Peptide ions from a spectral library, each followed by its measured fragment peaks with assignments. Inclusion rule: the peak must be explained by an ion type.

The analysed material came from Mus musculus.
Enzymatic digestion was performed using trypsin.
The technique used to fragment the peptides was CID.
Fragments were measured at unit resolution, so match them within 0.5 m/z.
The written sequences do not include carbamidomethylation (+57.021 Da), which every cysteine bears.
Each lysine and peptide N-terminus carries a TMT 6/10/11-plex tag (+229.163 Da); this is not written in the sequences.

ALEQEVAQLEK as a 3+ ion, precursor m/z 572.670
376.2: 32.9 y1
377.2: 3.8 y1 isotope
409.1: 4.1 y5++
450.3: 23.5 b6++
485.7: 25.9 b7++
487.1: 2.1 y2-H2O
505.1: 50.9 y2
506.0: 10.5 y2 isotope
549.8: 28.4 b8++
566.5: 9.4 precursor-H2O+++
606.3: 100.0 b9++
618.3: 11.0 y3
619.2: 2.1 y3 isotope
670.8: 39.6 b10++
746.2: 3.6 y4
899.3: 7.2 b6
970.4: 4.0 b7
Estimated confidence: 99%

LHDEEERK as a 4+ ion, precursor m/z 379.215
240.8: 32.2 b2++
266.8: 9.7 y2++
298.3: 25.2 b3++
331.3: 73.9 y3++
343.3: 23.8 b1
358.2: 11.4 y1-H2O
362.7: 20.5 b4++
376.2: 2.7 y1
395.9: 16.2 y4++
427.4: 50.7 b5++
460.4: 34.7 y5++
480.4: 8.7 b2
491.8: 5.0 b6++
517.9: 100.0 y6++
Estimated confidence: 99%

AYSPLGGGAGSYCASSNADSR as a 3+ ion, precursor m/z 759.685
448.1: 20.5 y4
464.2: 13.3 b2
466.8: 32.8 b8++
502.3: 42.7 b9++
530.8: 41.5 b10++
562.0: 36.3 y5
565.2: 41.2 b11-H2O++
574.3: 33.6 b11++
637.8: 32.0 y12++
646.8: 100.0 b12-H2O++
649.1: 46.3 y6
655.7: 16.2 b12++
736.1: 94.6 y7
753.6: 22.5 precursor-H2O+++
771.3: 28.0 b14++
805.9: 16.5 b15-H2O++
807.0: 26.7 y8
814.9: 52.2 b15++
849.2: 22.4 b16-H2O++
951.1: 30.3 b18++
967.2: 60.8 y9
1003.3: 31.7 b9
1052.3: 19.4 b20++
1060.4: 24.5 b10
1130.3: 21.0 y10
1310.5: 11.9 b12
1311.5: 11.6 b12 isotope
Estimated confidence: 99%

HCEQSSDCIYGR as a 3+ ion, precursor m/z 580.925
328.5: 12.2 b3++
367.2: 10.3 b1
392.6: 50.4 b4++ or y6++
395.2: 24.9 y3
436.2: 31.4 b5++ or y7++
479.5: 12.0 y8++ or b6++
537.1: 21.7 b7++
575.1: 100.0 precursor-H2O+++
617.2: 19.9 b8++
668.2: 20.1 y5
783.2: 20.1 y6
870.1: 28.9 y7
957.3: 26.8 y8
Estimated confidence: 99%